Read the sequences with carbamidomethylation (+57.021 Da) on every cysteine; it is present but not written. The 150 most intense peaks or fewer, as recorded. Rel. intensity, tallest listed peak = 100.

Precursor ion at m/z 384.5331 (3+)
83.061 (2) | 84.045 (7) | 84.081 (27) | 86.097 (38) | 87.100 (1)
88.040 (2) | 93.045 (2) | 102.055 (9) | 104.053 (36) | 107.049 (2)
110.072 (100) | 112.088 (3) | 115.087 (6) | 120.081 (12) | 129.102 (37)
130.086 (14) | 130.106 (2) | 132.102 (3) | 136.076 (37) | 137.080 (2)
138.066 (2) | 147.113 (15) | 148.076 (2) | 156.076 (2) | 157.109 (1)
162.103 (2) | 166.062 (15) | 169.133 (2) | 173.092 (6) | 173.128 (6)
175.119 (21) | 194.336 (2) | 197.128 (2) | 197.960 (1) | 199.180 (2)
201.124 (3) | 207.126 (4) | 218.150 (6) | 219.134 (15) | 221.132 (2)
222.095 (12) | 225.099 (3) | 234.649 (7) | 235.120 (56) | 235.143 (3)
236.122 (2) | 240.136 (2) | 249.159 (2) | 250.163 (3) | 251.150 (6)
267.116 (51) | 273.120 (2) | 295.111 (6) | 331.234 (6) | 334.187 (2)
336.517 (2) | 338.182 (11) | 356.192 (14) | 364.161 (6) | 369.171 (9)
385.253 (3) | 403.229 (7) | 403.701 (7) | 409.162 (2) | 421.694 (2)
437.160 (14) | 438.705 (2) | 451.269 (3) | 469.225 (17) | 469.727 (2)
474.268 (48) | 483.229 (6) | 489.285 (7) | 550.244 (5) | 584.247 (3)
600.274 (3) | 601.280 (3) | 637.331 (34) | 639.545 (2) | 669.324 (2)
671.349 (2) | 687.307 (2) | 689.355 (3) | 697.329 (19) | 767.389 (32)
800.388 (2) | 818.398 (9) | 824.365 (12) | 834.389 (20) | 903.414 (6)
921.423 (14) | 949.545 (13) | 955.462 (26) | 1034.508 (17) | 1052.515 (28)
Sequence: VPHEGYIHSI (prob. 0.99)
Elemental formula: C53H78N14O15; Mass error: +0.3 ppm; Bond coverage: 8 of 9; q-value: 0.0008; Organism: Nematostella vectensis; Observed mass: 1150.577 Da
Ions assigned: y1 132.102; y2 219.134; y3 356.192; y4^2 235.143; y6 689.355; y7 818.398; y8 955.462; y9 1052.515; b2 197.128; b3 334.187; y2-H2O 201.124; y3-H2O 338.182; y4-H2O 451.269; y6-H2O 671.349; y7-H2O 800.388; y8-H2O^2 469.225; y9-H2O 1034.508; a2 169.133; internal-PHE 364.161; internal-PHEGY 584.247; internal-PHEGYI 697.329; imm(E-H2O) 84.045; imm(L/I) 86.097; imm(E) 102.055; imm(H) 110.072; imm(Y) 136.076; imm(L/I) 13C 87.100; imm(Y) 13C 137.080; y8-H2O^2 13C 469.727

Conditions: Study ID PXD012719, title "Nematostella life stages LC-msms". Sampled organism(s): Nematostella vectensis. Proteins were proteolysed with trypsin. Mass spectrometer: Q Exactive. The software merged each recognised isotope cluster into one peak at charge 1.